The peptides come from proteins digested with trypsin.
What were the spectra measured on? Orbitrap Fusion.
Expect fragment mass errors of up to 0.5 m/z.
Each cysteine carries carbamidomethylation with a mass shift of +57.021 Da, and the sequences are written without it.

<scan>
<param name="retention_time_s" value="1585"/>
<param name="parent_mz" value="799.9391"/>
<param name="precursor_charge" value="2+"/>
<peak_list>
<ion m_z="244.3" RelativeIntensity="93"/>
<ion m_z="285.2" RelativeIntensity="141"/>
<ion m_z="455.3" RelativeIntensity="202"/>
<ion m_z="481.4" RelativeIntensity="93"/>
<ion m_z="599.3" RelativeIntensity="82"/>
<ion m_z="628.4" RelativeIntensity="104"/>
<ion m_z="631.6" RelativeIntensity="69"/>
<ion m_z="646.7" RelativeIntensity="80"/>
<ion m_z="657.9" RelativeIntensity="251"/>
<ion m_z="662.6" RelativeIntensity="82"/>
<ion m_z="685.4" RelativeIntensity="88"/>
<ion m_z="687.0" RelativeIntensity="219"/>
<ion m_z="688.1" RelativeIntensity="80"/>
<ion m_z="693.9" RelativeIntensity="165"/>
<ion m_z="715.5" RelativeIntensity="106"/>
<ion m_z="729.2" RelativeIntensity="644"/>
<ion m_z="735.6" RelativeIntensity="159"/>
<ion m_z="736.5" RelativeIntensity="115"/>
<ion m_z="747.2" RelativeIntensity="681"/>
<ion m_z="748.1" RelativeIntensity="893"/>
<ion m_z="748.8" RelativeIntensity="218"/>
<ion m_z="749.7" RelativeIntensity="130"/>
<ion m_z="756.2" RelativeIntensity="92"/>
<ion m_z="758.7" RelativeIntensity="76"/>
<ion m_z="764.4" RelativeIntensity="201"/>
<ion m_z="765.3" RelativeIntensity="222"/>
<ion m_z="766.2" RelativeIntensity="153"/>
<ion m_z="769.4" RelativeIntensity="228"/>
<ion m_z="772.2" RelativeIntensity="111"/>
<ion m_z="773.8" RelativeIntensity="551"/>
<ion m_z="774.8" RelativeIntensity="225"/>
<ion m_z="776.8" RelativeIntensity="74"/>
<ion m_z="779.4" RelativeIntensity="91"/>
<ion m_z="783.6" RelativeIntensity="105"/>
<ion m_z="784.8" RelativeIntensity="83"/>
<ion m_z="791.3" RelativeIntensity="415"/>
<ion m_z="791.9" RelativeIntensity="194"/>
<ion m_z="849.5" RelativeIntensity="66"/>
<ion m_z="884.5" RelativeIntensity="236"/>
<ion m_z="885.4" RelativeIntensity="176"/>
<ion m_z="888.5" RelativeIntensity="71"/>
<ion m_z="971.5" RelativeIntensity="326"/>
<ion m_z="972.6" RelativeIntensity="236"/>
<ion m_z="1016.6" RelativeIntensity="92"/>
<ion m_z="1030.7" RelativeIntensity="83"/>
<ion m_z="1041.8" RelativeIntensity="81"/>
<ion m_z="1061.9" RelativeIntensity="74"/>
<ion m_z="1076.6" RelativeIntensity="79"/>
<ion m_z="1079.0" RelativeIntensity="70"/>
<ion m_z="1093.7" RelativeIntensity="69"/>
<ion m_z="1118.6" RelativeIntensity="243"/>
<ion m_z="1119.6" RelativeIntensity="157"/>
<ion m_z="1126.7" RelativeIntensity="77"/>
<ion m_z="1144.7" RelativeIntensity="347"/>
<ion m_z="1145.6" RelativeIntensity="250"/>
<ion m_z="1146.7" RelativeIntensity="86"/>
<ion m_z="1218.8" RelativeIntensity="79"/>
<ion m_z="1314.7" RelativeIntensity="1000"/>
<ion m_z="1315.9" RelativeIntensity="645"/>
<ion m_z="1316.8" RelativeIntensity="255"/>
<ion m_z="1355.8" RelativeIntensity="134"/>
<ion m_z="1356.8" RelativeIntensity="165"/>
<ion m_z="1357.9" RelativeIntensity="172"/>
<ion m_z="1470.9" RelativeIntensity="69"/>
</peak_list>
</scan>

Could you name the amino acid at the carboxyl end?
Lysine [K].

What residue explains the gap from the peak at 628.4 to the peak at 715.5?
A gap of 87.1 fits serine (S), residue mass 87.0.

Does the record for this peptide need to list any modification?
No, none.

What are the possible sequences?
{"KGVPVFSGPFQPNPK": "99%"}

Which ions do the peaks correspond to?
y2+ 244.3, y4+ 455.3, y8+ 884.5, y9+ 971.5, y10+ 1118.6, y12+ 1314.7, y12++ 657.9, y14+ 1470.9, b3+ 285.2, b5+ 481.4, b6+ 628.4, b7+ 715.5, b10+ 1016.6, b11+ 1144.7, b13+ 1355.8, b11-H2O+ 1126.7, prec-H2O++ 791.3, y9+ isotope 972.6, y10+ isotope 1119.6, b11+ isotope 1145.6, y12+ isotope 1315.9

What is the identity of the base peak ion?
Ion: y12+. m/z: 1314.7. Corresponds to the last 12 residues (PVFSGPFQPNPK), charge 1+.

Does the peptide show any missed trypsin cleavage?
The sequence shows 1: after K1.